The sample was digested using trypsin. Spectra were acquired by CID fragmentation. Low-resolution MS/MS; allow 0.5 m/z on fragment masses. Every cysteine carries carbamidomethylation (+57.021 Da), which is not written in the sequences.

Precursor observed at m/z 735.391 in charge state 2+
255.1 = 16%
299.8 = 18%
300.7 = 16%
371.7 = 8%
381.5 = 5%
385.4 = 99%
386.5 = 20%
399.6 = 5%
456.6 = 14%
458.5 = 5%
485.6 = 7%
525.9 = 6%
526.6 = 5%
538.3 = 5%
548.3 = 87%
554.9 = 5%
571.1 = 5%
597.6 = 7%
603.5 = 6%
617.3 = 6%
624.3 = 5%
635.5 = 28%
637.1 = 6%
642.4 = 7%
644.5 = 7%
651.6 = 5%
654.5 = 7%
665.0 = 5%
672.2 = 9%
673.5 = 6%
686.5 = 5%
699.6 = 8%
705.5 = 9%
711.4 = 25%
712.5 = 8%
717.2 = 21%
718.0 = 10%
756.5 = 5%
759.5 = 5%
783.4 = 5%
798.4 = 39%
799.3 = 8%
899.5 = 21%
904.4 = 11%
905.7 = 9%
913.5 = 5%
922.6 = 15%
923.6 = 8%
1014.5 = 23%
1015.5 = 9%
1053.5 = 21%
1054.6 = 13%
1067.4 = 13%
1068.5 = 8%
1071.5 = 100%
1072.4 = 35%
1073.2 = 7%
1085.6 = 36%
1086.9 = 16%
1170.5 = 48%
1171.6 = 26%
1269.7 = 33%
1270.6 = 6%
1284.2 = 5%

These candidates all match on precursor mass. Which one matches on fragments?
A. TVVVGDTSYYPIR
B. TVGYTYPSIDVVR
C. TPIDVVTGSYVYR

(A)
Matched b and y ion counts: 18 for A, 2 for B and 2 for C.

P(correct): 90%
Peak assignments: y3 385.4 | y3 isotope 386.5 | b5 456.6 | y4 548.3 | y11^2+ 635.5 | a7 644.5 | b7-H2O 654.5 | b7 672.2 | y5 711.4 | y5 isotope 712.5 | b8 759.5 | y6 798.4 | y6 isotope 799.3 | y7 899.5 | b9-H2O 904.4 | b9 922.6 | b9 isotope 923.6 | y8 1014.5 | y8 isotope 1015.5 | y9-H2O 1053.5 | y9-H2O isotope 1054.6 | b10-H2O 1067.4 | b10-H2O isotope 1068.5 | y9 1071.5 | y9 isotope 1072.4 | b10 1085.6 | y10 1170.5 | y10 isotope 1171.6 | y11 1269.7 | y11 isotope 1270.6